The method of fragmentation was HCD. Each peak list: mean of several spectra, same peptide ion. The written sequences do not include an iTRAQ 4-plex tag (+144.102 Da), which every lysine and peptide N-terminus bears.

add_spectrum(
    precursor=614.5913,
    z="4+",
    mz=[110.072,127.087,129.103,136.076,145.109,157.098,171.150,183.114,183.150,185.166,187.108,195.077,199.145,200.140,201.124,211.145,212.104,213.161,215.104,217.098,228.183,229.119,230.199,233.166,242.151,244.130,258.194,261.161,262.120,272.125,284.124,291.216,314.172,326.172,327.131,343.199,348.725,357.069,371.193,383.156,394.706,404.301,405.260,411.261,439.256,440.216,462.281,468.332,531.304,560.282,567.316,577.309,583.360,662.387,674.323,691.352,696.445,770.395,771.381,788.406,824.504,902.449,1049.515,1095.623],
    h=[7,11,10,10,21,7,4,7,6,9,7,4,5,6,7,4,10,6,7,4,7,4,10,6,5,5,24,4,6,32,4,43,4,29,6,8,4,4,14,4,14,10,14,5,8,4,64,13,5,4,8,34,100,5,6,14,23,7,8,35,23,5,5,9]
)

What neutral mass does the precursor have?
Using (m/z − 1.00728) × 4, the mass is 2454.336 Da.

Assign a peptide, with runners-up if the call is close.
{"IPIDIQVGDVVIFNPNDGNK": "firm, 99%"}

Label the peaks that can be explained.
y1 at 291.216, y2 at 405.260, y3 at 462.281, y4 at 577.309, y5 at 691.352, y6 at 788.406, y6++ at 394.706, y7 at 902.449, y8 at 1049.515, b1 at 258.194, b3 at 468.332, b4 at 583.360, b5 at 696.445, b6 at 824.504, b9 at 1095.623, y4-NH3 at 560.282, y5-NH3 at 674.323, y6-H2O at 770.395, y6-NH3 at 771.381, a1 at 230.199, int. VG-CO at 129.103, int. VG at 157.098, int. VV-CO at 171.150, int. PI-CO at 183.150, int. VI-CO at 185.166, int. DV-CO at 187.108, int. VV at 199.145, int. ID-CO at 201.124, int. PI at 211.145, int. NP at 212.104, int. VI at 213.161, int. DV at 215.104, int. ID at 229.119, int. IF-CO at 233.166, int. IQ at 242.151, int. IF at 261.161, int. FN at 262.120, int. VGD at 272.125, int. DVV at 314.172, int. PID at 326.172, int. PND at 327.131, int. VGDV at 371.193, int. PIDI at 439.256, int. PIDIQ at 567.316, cleaved tag at 145.109

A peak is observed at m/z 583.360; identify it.
m/z 583.360 is identified as b4, representing the first 4 residues (IPID), charge 1+.

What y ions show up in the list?
y1, y2, y3, y4, y5, y6, y7 and y8.

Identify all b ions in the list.
b1, b3, b4, b5, b6 and b9.